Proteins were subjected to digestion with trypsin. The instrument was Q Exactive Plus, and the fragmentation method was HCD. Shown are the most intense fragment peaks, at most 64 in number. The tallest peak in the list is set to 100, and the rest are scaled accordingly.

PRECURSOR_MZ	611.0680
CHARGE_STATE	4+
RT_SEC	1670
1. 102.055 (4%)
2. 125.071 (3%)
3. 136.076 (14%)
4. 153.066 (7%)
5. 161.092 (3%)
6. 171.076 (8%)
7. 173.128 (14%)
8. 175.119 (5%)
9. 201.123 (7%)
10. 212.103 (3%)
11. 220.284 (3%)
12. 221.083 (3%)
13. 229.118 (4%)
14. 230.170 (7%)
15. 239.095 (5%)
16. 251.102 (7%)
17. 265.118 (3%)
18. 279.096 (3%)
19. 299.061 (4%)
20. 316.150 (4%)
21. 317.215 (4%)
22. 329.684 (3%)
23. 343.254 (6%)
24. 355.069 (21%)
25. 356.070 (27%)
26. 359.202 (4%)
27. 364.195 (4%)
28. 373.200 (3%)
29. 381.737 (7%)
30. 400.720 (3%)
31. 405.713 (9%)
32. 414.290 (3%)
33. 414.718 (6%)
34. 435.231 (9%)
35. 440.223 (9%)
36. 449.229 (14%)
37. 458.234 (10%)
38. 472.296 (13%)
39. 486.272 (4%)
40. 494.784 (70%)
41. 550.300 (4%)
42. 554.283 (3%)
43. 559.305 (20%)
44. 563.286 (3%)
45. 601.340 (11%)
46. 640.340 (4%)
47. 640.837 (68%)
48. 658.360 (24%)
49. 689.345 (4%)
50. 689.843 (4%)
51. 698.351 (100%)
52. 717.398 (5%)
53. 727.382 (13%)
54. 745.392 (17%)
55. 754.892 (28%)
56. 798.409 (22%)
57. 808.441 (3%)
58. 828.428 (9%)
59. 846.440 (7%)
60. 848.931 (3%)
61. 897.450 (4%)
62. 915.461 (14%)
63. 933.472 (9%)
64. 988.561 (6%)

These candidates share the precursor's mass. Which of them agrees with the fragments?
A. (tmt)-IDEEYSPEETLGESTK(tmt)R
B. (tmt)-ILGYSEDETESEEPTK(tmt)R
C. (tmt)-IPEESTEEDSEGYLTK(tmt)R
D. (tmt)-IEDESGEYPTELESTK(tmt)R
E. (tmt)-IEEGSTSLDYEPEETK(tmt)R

E; (tmt)-IEEGSTSLDYEPEETK(tmt)R. Matched b and y ions: 3 for A, 6 for B, 3 for C, 4 for D and 18 for E.

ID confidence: very strong
Ions assigned: 102.055 (immonium E), 136.076 (immonium Y), 173.128 (SL-CO internal), 175.119 (y1), 201.123 (SL internal), 229.118 (LD internal), 230.170 (tag ion), 251.102 (DY-CO internal), 279.096 (DY internal), 316.150 (SLD internal), 317.215 (y3++), 343.254 (b1), 381.737 (y4++), 472.296 (b2), 486.272 (y6-NH3++), 494.784 (y6++), 550.300 (y7-H2O++), 559.305 (y7++), 601.340 (b3), 640.837 (y8++), 658.360 (b4), 689.345 (y9-H2O++), 689.843 (y9-NH3++), 698.351 (y9++), 717.398 (a5), 727.382 (b5-H2O), 745.392 (b5), 754.892 (y10++), 798.409 (y11++), 828.428 (b6-H2O), 846.440 (b6), 848.931 (y12++), 915.461 (b7-H2O), 933.472 (b7), 988.561 (y6)